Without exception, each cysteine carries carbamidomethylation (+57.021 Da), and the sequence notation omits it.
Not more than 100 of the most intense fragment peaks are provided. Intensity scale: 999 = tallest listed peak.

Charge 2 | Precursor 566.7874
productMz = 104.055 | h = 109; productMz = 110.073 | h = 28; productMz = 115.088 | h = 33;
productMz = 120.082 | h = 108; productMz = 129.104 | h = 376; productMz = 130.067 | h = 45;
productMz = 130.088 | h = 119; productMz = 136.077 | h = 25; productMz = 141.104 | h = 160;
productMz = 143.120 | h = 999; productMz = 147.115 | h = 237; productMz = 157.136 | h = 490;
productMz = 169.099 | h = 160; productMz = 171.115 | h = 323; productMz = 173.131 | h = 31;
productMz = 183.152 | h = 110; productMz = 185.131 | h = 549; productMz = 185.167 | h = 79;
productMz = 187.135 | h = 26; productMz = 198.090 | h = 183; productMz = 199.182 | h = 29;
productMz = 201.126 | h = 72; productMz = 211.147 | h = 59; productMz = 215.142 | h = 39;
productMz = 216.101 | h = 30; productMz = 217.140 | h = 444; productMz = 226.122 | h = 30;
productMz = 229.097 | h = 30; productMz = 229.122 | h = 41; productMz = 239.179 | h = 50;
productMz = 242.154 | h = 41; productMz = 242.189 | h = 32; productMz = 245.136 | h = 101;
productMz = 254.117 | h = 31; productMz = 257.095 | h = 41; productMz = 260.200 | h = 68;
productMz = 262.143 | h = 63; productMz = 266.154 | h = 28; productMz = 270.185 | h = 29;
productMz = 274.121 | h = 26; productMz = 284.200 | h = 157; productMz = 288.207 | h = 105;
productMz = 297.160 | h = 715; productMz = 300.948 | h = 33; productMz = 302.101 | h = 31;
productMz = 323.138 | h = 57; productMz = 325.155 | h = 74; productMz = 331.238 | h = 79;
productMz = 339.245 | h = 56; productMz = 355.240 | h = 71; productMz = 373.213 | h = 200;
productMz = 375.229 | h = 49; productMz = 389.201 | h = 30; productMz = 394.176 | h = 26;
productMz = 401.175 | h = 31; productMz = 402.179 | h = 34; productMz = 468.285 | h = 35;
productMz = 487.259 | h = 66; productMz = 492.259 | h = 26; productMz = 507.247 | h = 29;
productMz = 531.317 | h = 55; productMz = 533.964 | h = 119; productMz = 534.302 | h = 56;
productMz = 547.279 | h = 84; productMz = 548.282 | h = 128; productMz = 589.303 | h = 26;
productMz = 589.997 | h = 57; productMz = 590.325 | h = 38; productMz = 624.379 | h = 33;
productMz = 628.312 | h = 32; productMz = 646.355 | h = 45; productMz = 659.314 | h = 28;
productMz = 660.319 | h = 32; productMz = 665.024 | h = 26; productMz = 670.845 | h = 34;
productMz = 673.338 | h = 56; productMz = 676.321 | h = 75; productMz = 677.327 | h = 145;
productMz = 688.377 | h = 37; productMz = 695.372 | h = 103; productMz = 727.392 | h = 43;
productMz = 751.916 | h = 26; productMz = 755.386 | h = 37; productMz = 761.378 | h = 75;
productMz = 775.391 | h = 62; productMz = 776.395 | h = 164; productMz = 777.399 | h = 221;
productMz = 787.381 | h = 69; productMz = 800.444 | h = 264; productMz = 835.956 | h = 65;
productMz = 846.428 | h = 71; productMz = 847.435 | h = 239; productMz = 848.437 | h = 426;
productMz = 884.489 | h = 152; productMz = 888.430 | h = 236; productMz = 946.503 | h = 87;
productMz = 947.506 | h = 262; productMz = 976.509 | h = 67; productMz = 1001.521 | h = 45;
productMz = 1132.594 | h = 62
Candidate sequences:
1. MLTNWNPEK 99%
Calculated mass: 1131.5383 Da; Backbone bonds with an ion: 7 of 8; Protein: Metallophosphoesterase (RAK27_02250, A0AAW9JPI2); Position in protein: 21-29; Species: Carnobacterium maltaromaticum; Order not shown by the fragments: P7-E8
What each peak is: [(217.14, "a2"), (129.10, "y1-H2O"), (147.12, "y1"), (888.43, "y7"), (373.21, "y3"), (130.09, "y1-NH3"), (104.06, "imm M"), (245.14, "b2"), (787.38, "y6"), (487.26, "y4"), (673.34, "y5"), (1001.52, "y8"), (492.26, "y8-H2O++")]
Probably co-isolated: ALVAVEGDIDK/2 at m/z 565.32, with b2 185.13, y2 262.14, b3 284.20, b4 355.24, y3 375.23, y5 547.28, y6 676.32, y7 775.39, y8 846.43

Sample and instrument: Sample details: material: bacterial cells; medium: meat simulation medium; time: exponential growth phase. For digestion, trypsin was used. The instrument was Q Exactive HF-X, and the fragmentation method was HCD.